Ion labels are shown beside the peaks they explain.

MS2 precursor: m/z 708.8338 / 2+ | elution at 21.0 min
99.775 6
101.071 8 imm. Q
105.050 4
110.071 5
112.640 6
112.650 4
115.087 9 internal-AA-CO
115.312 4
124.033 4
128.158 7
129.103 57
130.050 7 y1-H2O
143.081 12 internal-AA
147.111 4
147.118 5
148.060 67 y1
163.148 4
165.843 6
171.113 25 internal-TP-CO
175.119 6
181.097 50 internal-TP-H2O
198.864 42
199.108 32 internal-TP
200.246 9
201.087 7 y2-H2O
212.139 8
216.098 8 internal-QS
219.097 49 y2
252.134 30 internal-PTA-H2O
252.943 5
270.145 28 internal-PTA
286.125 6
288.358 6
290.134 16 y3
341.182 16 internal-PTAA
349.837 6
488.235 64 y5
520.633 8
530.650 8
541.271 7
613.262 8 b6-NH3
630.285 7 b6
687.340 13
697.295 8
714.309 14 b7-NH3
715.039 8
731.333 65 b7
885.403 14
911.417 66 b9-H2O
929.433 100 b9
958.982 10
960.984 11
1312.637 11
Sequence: KQSGDNTPTPTAAE (confidence 0.90)
Modified residues: none; Formula: C57H93N17O25; Source protein: T-complex protein 1 subunit gamma (A0A3Q0KEY1); Species: Schistosoma mansoni; Residues whose order the peaks leave open: K1-N6, P8-T9, P10-T11

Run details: Biological source: Schistosoma mansoni. Sample details: material: esophageal fragment; time: adult, 45 days after mouse infection. The enzyme used for digestion was trypsin.